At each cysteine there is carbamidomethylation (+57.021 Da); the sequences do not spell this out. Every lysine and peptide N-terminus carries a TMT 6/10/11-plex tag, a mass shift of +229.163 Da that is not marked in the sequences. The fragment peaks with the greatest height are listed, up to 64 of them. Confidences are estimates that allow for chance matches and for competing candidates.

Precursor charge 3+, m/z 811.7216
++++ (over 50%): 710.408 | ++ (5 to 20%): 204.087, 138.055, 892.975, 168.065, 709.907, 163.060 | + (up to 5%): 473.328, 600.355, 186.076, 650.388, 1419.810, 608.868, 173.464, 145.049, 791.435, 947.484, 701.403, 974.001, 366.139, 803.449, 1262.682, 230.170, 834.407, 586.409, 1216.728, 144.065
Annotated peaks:
y2 +PK	473.328
y3 +L	586.409
HexNAc fragment oxonium	138.055
HexNAc fragment oxonium	144.065
HexNAc-2H2O oxonium	168.065
HexNAc-H2O oxonium	186.076
HexNAc oxonium	204.087
HexHexNAc oxonium	366.139
Y0²⁺	608.868
Y1²⁺	710.408
Y3²⁺	892.975
Y4²⁺	974.001
Y0	1216.728
Y1	1419.810
tag ion	230.170
Proposed sequence: N[Glycan:HexNAc2Hex5]GTELPK
Reliability: 90%
Other possibilities: none in contention
Modifications: an N-glycan of composition HexNAc2Hex5 on N1
Theoretical neutral mass: 2432.1457 Da
Explained intensity: 82%
Cleavages seen: 2 of 6
Protein: Serine-type endopeptidase-like protein (CTHT_0039850, G0S8P3)
Location: 780-786
Order not shown by the fragments: N1-E4, P6-K7

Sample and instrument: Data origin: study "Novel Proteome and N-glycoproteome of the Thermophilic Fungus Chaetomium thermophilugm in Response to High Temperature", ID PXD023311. Taxon: Thermochaetoides thermophila. The sample: strain: CGMCC 3.17990; material: mycelium; medium: CCM medium; time: 3 days growth; temperature: 30, 50 and 55 °C mixed in one TMT set; fraction: 15. Protease used: trypsin. The instrument in this experiment was Q Exactive Plus; ions were fragmented by HCD.